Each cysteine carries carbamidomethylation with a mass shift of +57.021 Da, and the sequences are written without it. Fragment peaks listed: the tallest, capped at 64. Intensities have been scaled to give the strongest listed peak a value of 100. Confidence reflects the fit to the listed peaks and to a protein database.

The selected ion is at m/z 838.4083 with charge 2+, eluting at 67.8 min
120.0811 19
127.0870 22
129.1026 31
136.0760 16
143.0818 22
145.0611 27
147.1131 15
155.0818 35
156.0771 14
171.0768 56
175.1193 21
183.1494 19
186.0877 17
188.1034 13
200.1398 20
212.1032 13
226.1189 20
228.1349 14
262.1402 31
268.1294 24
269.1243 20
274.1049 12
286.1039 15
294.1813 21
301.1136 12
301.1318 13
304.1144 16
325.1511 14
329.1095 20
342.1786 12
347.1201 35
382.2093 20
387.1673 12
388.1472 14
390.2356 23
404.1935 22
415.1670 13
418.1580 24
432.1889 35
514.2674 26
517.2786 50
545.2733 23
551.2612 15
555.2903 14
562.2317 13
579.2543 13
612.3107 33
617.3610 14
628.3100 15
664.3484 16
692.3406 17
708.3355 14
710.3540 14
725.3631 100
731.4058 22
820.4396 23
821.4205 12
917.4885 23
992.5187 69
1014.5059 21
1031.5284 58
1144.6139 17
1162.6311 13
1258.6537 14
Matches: {"(+43.01)-TSDANINWNNLKDK": 0.90}
PTMs: carbamylation on the N-terminus | Chemical formula: C70H110N22O26 | Calculated mass: 1674.7962 Da | Precursor error: +3.5 ppm | Matched intensity: 29% | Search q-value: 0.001 | Protein: Serotransferrin (TF, Q29443) | Residues: 457-470 | Taxon: Bos taurus | Precursor neutral mass: 1674.802 Da | Stretches of unproven order: S2-D3, N10-L11
Assignments:
120.0811 19 ?
127.0870 22 ?
129.1026 31 y1-H2O
136.0760 16 ?
143.0818 22 ?
145.0611 27 b1
147.1131 15 y1
155.0818 35 ?
156.0771 14 ?
171.0768 56 ?
175.1193 21 ?
183.1494 19 ?
186.0877 17 ?
188.1034 13 ?
200.1398 20 ?
212.1032 13 ?
226.1189 20 ?
228.1349 14 ?
262.1402 31 y2
268.1294 24 ?
269.1243 20 ?
274.1049 12 int. SDA
286.1039 15 ?
294.1813 21 ?
301.1136 12 int. DAN
301.1318 13 ?
304.1144 16 ?
325.1511 14 ?
329.1095 20 b3-H2O
342.1786 12 int. NIN
347.1201 35 b3
382.2093 20 ?
387.1673 12 ?
388.1472 14 int. SDAN
390.2356 23 y3
404.1935 22 ?
415.1670 13 ?
418.1580 24 b4
432.1889 35 ?
514.2674 26 ?
517.2786 50 ?
545.2733 23 ?
551.2612 15 ?
555.2903 14 ?
562.2317 13 ?
579.2543 13 ?
612.3107 33 ?
617.3610 14 y5
628.3100 15 ?
664.3484 16 ?
692.3406 17 ?
708.3355 14 ?
710.3540 14 ?
725.3631 100 ?
731.4058 22 y6
820.4396 23 ?
821.4205 12 ?
917.4885 23 y7
992.5187 69 ?
1014.5059 21 y8-NH3
1031.5284 58 y8
1144.6139 17 y9
1162.6311 13 ?
1258.6537 14 y10

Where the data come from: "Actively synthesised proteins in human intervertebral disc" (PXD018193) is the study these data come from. Species of origin: Homo sapiens. Experimental condition: material: annulus fibrosus; clinical group: adolescent idiopathic scoliosis (young, non-degenerated); treatment: ex vivo explant culture with heavy arginine and lysine in hypoxia (1% oxygen); time: 7 days; medium: arginine- and lysine-free alpha-MEM with 10% dialysed FBS, Arg6 and Lys4. Enzyme: trypsin. MS2 spectra: HCD, acquired on Orbitrap Fusion Lumos.